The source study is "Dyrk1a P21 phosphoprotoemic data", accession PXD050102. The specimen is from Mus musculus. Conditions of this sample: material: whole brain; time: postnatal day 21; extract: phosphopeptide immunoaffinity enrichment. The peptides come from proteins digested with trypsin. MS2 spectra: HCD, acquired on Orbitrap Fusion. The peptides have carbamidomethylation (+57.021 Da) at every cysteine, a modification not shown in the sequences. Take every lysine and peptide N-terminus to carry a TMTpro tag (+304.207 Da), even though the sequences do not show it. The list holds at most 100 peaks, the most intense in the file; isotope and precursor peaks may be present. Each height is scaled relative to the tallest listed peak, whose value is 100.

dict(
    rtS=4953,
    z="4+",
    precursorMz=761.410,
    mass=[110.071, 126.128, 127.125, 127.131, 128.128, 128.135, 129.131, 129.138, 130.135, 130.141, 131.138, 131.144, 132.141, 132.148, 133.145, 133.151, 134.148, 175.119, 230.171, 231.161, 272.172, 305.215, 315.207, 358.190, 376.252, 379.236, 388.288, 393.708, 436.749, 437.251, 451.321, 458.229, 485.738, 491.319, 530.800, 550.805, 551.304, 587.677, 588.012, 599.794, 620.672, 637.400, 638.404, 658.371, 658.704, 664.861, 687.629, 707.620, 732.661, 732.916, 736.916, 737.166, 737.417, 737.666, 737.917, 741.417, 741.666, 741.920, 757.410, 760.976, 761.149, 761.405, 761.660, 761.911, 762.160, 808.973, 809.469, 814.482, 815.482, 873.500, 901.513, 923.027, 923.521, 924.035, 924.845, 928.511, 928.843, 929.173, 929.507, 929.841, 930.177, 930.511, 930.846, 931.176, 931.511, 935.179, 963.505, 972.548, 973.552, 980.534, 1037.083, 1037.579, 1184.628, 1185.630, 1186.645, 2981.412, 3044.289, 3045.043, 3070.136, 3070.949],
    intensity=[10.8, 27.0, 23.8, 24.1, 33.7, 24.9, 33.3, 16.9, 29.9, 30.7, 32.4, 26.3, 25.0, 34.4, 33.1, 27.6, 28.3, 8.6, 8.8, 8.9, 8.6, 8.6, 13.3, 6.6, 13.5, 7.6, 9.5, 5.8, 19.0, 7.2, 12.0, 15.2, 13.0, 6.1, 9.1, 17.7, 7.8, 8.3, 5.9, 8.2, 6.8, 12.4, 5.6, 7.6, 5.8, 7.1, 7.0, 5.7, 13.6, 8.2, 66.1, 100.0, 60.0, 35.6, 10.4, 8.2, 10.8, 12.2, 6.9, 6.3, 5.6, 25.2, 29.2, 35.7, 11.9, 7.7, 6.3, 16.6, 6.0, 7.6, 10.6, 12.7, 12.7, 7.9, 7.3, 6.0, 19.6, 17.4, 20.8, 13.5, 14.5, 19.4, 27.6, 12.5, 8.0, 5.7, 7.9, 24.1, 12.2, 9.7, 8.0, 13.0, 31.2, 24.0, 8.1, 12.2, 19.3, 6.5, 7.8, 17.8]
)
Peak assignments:
  737.166 precursor-H3PO4++++ 13C
  736.916 precursor-H3PO4++++
  737.417 precursor-H3PO4++++ 13C2
  761.911 precursor++++ 13C2
  737.666 precursor-H3PO4++++ 13C3
  132.148 tag reporter
  128.128 tag reporter
  129.131 tag reporter
  133.145 tag reporter
  131.138 tag reporter
  1184.628 y11
  130.141 tag reporter
  130.135 tag reporter
  761.660 precursor++++ 13C
  134.148 tag reporter
  133.151 tag reporter
  126.128 tag reporter
  131.144 tag reporter
  761.405 precursor++++
  132.141 tag reporter
  128.135 tag reporter
  972.548 y9
  127.131 tag reporter
  1185.630 y11 13C
  127.125 tag reporter
  436.749 b5-H3PO4++
  550.805 b7-H3PO4++
  129.138 tag reporter
  814.482 y7
  315.207 b3-H3PO4++
  485.738 b5++
  1037.579 y16++ 13C
  923.521 y14++ 13C
  923.027 y14++
  973.552 y9 13C
  762.160 precursor++++ 13C3
  901.513 y8
  980.534 y15++
  231.161 b1++
  175.119 y1
  305.215 whole tag
  599.794 b7++
  1037.083 y16++
  551.304 b7-H3PO4++ 13C
  808.973 y12++
  379.236 b4-H3PO4++
  873.500 y13++
  437.251 b5-H3PO4++ 13C
  664.861 b9-H3PO4++
  809.469 y12++ 13C
  815.482 y7 13C
Suggested sequence: RVS[Phospho]QDLDVEKPDASPTSLQLR [0.99]
Modifications: phosphorylation on S3
Elemental formula: C115[13C]14H219N32[15N]4O45P
Calculated monoisotopic mass: 3041.6044 Da
Matched intensity: 69%
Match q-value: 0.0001
Protein match: SAM and SH3 domain-containing protein 1 (Sash1, P59808)
Species: Mus musculus
Order taken from the database: V2-D5, P11-D12, P15-L20